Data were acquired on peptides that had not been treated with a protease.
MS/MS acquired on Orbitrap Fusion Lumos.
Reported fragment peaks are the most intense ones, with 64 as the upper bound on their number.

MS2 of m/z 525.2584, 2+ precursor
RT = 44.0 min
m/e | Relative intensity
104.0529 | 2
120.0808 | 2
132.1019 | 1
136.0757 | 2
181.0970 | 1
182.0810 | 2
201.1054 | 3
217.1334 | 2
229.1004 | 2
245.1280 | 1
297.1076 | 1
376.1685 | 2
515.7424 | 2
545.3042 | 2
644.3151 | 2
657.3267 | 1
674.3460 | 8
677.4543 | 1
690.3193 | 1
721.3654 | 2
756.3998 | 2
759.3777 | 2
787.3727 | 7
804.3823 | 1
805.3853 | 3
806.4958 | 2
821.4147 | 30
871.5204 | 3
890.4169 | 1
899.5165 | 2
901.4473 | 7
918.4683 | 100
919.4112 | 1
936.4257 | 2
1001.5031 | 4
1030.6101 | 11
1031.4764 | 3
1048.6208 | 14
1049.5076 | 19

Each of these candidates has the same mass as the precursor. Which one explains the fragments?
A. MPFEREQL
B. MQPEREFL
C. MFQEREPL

Option A, MPFEREQL. Matching the b and y ions to the spectrum gives 7 for A, 2 for B and 2 for C.

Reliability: 99%
Fragment matches: Imm-M = 104.0529, Imm-F = 120.0808, y1 = 132.1019, a2 = 201.1054, PF-CO internal = 217.1334, b2 = 229.1004, PF internal = 245.1280, b3 = 376.1685, y4 = 545.3042, y5 = 674.3460, PFEREQ internal = 787.3727, y6-NH3 = 804.3823, y6 = 821.4147, y7-NH3 = 901.4473, y7 = 918.4683, parent = 1049.5076